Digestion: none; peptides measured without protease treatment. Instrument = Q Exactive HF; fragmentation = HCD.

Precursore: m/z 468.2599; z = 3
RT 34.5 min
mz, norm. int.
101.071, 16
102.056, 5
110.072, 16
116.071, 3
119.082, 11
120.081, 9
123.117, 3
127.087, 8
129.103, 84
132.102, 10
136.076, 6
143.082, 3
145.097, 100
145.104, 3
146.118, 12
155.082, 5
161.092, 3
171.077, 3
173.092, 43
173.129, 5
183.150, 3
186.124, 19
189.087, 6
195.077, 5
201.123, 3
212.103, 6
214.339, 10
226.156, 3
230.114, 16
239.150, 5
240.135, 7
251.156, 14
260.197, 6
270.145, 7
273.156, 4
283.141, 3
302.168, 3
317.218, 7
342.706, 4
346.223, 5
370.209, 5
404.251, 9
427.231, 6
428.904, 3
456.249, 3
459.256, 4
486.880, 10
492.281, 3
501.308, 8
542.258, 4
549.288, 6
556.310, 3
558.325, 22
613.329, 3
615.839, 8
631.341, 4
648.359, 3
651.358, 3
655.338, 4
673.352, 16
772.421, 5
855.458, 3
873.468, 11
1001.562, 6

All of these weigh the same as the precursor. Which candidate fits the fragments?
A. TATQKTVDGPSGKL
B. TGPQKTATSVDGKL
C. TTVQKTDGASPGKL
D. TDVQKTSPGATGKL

Which one? A, TATQKTVDGPSGKL. For the b and y ions, the match counts are 15 for A, 5 for B, 8 for C and 5 for D.

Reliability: very high
Peak assignments: 101.071 Imm-Q; 132.102 y1; 145.097 a2; 155.082 b2-H2O; 173.092 b2; 173.129 int. TV-CO; 186.124 int. GK; 201.123 int. TV; 212.103 int. TQ-H2O; 230.114 int. TQ; 251.156 y5++; 260.197 y2; 273.156 int. SGK; 317.218 y3; 370.209 int. PSGK; 404.251 y4; 459.256 int. TQKT; 492.281 y10-H2O++; 501.308 y5; 556.310 y11-H2O++; 558.325 y6; 613.329 b6-H2O; 615.839 y12++; 631.341 b6; 651.358 y13++; 655.338 y7-H2O; 673.352 y7; 772.421 y8; 855.458 y9-H2O; 873.468 y9; 1001.562 y10